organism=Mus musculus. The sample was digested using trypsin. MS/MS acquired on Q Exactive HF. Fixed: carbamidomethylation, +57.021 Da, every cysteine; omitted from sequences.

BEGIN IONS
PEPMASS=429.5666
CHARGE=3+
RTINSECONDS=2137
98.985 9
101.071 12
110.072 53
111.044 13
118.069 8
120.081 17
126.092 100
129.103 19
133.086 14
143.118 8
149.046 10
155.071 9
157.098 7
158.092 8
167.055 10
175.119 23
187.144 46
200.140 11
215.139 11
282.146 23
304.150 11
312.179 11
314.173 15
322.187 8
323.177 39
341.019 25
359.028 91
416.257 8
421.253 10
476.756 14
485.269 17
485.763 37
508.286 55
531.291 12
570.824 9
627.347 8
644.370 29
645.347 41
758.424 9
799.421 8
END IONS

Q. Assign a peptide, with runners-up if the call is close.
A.
- EK(+42.01)QTIHSVFR (firm, 99%)

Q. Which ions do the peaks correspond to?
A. 126.092 -> Imm-K(ac)-NH3, 508.286 -> y4, 110.072 -> Imm-H, 187.144 -> internal-TI-CO, 645.347 -> y5, 323.177 -> y5^2, 485.763 -> y8-NH3^2, 282.146 -> b2-H2O, 175.119 -> y1, 120.081 -> Imm-F, 485.269 -> y8-H2O^2, 314.173 -> y5-H2O^2, 101.071 -> Imm-Q, 215.139 -> internal-TI, 421.253 -> y3, 758.424 -> y6, 322.187 -> y2, 158.092 -> y1-NH3, 143.118 -> Imm-K(ac)

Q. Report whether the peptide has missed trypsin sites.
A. Zero missed sites.

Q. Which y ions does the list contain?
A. y1, y2, y3, y4, y5 and y6.

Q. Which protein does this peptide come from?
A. ATP-binding cassette sub-family D member 3 (Abcd3, P55096), residues 288 to 297.